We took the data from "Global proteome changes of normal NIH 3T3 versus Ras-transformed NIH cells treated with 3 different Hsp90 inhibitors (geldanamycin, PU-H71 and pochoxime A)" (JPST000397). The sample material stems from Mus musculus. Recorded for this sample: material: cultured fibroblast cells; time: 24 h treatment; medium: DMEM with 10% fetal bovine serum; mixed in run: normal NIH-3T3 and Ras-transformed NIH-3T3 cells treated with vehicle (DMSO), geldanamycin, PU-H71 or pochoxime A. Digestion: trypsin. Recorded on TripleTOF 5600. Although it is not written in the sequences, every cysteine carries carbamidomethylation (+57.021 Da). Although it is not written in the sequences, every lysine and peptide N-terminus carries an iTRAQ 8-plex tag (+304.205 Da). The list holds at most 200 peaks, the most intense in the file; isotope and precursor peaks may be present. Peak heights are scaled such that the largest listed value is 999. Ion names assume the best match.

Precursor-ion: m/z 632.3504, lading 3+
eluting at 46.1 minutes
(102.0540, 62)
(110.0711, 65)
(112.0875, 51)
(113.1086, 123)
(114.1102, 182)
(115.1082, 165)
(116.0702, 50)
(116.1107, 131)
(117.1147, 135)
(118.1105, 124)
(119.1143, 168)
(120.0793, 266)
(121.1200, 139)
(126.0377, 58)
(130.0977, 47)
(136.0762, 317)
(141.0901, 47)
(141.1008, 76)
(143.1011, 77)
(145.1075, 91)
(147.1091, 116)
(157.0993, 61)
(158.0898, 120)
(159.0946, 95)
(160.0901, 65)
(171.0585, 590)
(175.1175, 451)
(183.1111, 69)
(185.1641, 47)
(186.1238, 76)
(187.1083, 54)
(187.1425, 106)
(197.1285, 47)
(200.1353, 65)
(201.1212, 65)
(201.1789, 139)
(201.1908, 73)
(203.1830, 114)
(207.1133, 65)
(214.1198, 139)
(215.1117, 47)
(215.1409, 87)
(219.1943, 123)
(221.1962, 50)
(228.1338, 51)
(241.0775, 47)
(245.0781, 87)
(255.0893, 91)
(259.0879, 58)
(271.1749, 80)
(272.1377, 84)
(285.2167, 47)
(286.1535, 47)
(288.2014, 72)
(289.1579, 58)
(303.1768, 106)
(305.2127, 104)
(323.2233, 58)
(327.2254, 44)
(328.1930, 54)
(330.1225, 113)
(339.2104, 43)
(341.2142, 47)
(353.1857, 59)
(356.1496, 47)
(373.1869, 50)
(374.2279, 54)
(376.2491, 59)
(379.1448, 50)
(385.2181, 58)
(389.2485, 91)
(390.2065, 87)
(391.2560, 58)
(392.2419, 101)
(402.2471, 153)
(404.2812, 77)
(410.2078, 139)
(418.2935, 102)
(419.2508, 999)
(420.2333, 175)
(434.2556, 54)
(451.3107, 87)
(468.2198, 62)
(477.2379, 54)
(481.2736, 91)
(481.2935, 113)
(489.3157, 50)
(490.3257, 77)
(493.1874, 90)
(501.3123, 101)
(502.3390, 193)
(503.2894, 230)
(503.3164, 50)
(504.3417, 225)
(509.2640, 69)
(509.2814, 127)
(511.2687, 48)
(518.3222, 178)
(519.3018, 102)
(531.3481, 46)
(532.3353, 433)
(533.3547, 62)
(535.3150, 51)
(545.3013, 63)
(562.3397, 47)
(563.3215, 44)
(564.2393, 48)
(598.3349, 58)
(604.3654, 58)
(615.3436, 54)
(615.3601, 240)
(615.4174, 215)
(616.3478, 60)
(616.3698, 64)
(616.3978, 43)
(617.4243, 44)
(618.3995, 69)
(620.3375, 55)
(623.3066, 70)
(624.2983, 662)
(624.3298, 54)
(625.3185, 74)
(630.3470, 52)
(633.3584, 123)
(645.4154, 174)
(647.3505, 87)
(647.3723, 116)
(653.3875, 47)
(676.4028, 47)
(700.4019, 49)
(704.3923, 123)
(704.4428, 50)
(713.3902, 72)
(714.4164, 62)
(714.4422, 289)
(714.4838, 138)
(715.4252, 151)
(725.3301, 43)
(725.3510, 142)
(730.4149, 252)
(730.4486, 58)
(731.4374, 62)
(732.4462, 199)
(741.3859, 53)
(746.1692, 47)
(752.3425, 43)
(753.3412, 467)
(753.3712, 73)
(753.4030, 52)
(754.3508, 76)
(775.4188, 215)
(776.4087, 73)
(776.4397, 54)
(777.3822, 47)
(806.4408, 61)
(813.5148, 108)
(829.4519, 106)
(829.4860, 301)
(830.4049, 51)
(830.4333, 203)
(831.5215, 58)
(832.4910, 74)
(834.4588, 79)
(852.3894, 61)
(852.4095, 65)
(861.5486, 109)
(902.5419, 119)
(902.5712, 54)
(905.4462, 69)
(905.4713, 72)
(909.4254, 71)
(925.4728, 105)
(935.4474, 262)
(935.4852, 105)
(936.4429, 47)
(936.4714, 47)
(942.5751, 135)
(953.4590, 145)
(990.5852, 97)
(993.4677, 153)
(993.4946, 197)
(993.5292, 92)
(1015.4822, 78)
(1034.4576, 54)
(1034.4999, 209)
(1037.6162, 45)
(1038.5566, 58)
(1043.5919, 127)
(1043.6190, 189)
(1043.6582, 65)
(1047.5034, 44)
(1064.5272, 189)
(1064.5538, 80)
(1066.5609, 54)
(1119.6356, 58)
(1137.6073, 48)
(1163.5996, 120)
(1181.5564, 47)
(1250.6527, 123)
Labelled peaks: 175.1175 y1; 288.2014 y2; 389.2485 y3; 502.3390 y4; 615.4174 y5; 714.4838 y6; 861.5486 y7; 990.5852 y8; 1119.6356 y9; 419.2508 b1; 518.3222 b2; 647.3723 b3; 776.4087 b4; 905.4462 b5; 1034.4999 b6; 1181.5564 b7; 158.0898 y1-NH3; 271.1749 y2-NH3; 186.1238 y3-H2O++; 630.3470 b3-NH3; 391.2560 a1; 490.3257 a2; 102.0540 imm E; 112.0875 imm R-NH3; 305.2127 whole tag; 113.1086 reporter ion; 114.1102 reporter ion; 115.1082 reporter ion; 116.1107 reporter ion; 117.1147 reporter ion; 118.1105 reporter ion; 119.1143 reporter ion; 121.1200 reporter ion
Proposed sequence: NVEEEEFVLLTLR (confidence 99%)
Mods: only the fixed ones
Elemental formula: C78[13C]7H139N20[15N]O27
Calculated monoisotopic mass: 1894.0354 Da
Mass error: -3.2 ppm
Explained intensity: 23%
Bonds covered: 12 of 12
Protein: Interleukin-1 receptor accessory protein (Il1rap, Q61730)
Location: 414-426
Protein's organism: Mus musculus
Measured neutral mass: 1894.029 Da
Residues whose order the peaks leave open: none